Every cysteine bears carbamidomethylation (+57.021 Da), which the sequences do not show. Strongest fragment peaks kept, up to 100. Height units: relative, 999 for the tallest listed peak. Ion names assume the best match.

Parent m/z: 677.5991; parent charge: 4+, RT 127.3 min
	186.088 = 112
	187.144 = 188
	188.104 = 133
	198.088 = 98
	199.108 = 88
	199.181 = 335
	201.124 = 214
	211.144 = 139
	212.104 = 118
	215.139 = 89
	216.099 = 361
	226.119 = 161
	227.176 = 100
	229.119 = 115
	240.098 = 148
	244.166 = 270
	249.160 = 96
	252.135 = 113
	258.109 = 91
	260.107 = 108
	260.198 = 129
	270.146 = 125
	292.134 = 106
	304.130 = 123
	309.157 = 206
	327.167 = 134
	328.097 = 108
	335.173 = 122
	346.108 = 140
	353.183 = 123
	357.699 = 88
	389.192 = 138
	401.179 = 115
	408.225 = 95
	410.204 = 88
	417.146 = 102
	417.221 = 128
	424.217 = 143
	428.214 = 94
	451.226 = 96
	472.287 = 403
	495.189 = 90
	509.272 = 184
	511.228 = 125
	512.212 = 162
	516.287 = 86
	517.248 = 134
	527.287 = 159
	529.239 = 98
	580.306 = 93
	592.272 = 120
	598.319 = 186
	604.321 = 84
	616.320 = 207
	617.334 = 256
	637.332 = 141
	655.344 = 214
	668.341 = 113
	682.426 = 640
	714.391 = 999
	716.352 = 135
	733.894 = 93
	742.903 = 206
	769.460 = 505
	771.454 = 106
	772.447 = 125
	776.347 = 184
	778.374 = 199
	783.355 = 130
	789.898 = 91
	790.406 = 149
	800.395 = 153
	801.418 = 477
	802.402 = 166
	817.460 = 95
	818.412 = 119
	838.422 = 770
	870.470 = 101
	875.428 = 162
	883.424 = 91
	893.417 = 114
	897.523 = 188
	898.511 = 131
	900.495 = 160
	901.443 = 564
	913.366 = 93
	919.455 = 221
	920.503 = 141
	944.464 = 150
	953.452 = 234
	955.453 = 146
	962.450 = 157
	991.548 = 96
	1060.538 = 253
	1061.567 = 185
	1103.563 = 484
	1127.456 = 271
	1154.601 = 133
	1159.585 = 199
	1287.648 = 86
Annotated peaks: 417.221 y3 +NQR, 516.287 y4 +V, 617.334 y5 +T, 714.391 y6 +P, 357.699 y6++, 801.418 y7 +S, 900.495 y8 +V, 1060.538 y9 +C, 1159.585 y10 +V, 580.306 y10++, 1287.648 y11 +Q, 789.898 y14++ +PGH, 838.422 y15++ +P, 199.108 b2 +TP, 327.167 b3 +Q, 428.214 b4 +T, 527.287 b5 +V, 598.319 b6 +A, 655.344 b7 +G, 818.412 b8 +Y, 919.455 b9 +T, 309.157 b3-H2O, 410.204 b4-H2O, 509.272 b5-H2O, 637.332 b7-H2O, 800.395 b8-H2O, 901.443 b9-H2O, 790.406 a8, 252.135 internal PPG, 389.192 internal PPGH, 616.320 internal PPGHQV
Best match: TPQTVAGYTIPPGHQVCVSPTVNQR
How sure: high, 99%
Elemental formula: C117H187N35O37S
Theoretical neutral mass: 2706.3548 Da
Matched intensity: 38%
Bond coverage: 19 of 24
Protein match: Lanosterol 14-alpha demethylase (CYP51A1, Q16850)
Residues: 392-416
Stretches of unproven order: T1-P2, P12-H14, N23-R25

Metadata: The sample analysed here came from Homo sapiens. Experimental condition: material: cell line; strain: CAOV3. Proteins were subjected to digestion with trypsin. Fragmentation method: HCD.